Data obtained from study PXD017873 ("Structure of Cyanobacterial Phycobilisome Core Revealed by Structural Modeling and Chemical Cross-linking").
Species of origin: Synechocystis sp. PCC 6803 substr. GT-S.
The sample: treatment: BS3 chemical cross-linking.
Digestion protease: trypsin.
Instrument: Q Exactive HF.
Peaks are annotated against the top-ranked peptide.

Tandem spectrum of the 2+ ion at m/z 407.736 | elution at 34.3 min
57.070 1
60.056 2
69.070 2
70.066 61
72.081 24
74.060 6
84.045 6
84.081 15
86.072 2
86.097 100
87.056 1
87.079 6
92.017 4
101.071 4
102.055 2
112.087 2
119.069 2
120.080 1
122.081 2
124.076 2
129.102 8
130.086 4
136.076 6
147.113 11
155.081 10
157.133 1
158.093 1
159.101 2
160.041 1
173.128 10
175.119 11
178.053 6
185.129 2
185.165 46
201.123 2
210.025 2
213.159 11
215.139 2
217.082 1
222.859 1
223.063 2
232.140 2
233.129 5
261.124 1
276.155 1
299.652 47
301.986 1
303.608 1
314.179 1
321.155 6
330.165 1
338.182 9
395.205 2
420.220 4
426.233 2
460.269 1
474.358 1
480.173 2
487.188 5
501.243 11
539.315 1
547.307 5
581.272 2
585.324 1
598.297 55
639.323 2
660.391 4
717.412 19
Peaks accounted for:
| m/z | ion |
|---|---|
| 70.07 | imm. P |
| 84.05 | imm. E-H2O |
| 84.08 | imm. K-NH3 |
| 86.10 | imm. L/I |
| 102.06 | imm. E |
| 129.10 | y1-H2O |
| 130.09 | y1-NH3 |
| 147.11 | y1 |
| 155.08 | b2 |
| 276.16 | y2 |
| 426.23 | b5 |
| 539.32 | b6 |
| 547.31 | y5 |
| 660.39 | y6 |
| 717.41 | y7 |
Potential peptides:
1. PGLSALEK	95%
Modified residues: none | Explained intensity: 43% | Protein match: Phycobiliprotein ApcE (apcE, Q55544) | Protein positions: 271-278 | Protein's organism: Synechocystis sp. | Observed mass: 813.457 Da